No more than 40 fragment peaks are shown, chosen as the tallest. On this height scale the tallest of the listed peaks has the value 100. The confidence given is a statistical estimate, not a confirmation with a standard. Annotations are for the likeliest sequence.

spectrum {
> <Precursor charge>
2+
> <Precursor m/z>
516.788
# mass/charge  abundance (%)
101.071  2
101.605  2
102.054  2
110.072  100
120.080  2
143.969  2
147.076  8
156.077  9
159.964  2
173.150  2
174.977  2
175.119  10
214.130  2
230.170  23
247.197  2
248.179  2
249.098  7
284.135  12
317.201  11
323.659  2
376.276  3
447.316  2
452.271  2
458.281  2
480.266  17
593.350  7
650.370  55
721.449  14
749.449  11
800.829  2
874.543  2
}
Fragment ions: 147.076 is y1 +Q; 284.135 is y2 +H; 317.201 is b1 +(tmt)-S; 480.266 is b2 +Y; 593.350 is b3 +I; 650.370 is b4 +G; 452.271 is a2; 101.071 is immonium Q; 110.072 is immonium H; 230.170 is whole tag
Peptide: (tmt)-SYIGVHQ, 0.99
PTMs: a TMT 6/10/11-plex tag on the N-terminus; Monoisotopic mass: 1031.5603 Da; Matched intensity: 74%; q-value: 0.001; Taxon: Homo sapiens; Precursor neutral mass: 1031.561 Da; Peptide ends: one end was not made by the enzyme

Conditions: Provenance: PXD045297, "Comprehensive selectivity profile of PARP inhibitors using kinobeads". Sample origin: Homo sapiens. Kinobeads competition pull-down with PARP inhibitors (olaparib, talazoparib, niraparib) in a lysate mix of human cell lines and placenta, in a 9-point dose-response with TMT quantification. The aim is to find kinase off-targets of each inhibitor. Experimental condition: material: lysate mix of HEK293, K-562, HepG2 cells and placenta; method: kinobeads pull-down, TMT labelled. The sample was digested using trypsin.